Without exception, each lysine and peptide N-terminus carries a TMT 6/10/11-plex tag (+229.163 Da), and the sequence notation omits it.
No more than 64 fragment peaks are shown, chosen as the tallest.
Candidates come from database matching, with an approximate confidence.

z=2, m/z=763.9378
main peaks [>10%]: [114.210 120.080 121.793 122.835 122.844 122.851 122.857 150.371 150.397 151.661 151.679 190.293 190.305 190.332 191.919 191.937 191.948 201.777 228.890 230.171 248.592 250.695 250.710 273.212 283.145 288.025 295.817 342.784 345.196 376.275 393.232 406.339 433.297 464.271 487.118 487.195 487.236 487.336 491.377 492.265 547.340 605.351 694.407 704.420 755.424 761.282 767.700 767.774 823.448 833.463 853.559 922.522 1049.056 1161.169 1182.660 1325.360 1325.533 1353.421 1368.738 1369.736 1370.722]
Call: DFLVEFNGK
Probability correct: 99%
Modifications: only the fixed ones; Formula: C66[13C]8H113N13[15N]2O19; Precursor error: +4.2 ppm; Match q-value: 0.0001; Neutral mass: 1525.861 Da
Matched peaks:
| m/z | ion |
|---|---|
| 230.171 | whole tag |
| 605.351 | b3 |
| 823.448 | y5 |
| 345.196 | b1 |
| 492.265 | b2 |
| 694.407 | y4 |
| 704.420 | b4 |
| 833.463 | b5 |
| 433.297 | y2 |
| 547.340 | y3 |
| 755.424 | precursor-NH3^2+ |
| 376.275 | y1 |
| 922.522 | y6 |
| 464.271 | a2 |
| 1182.660 | y8 |
| 120.080 | immonium F |

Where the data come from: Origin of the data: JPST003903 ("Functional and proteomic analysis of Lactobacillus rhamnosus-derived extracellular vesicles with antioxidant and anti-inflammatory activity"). Sampled organism(s): Lacticaseibacillus rhamnosus. Recorded for this sample: strain: BS-Pro-8 (KCTC 15876BP); material: bacterial vesicles (extracellular vesicles and cell-derived vesicles, pooled); method: TMT 6-plex, nano-LC C18, Orbitrap Exploris 480; tmt channels: extracellular vesicles and cell-derived vesicles. Enzyme used for proteolysis: trypsin. Fragmentation by HCD.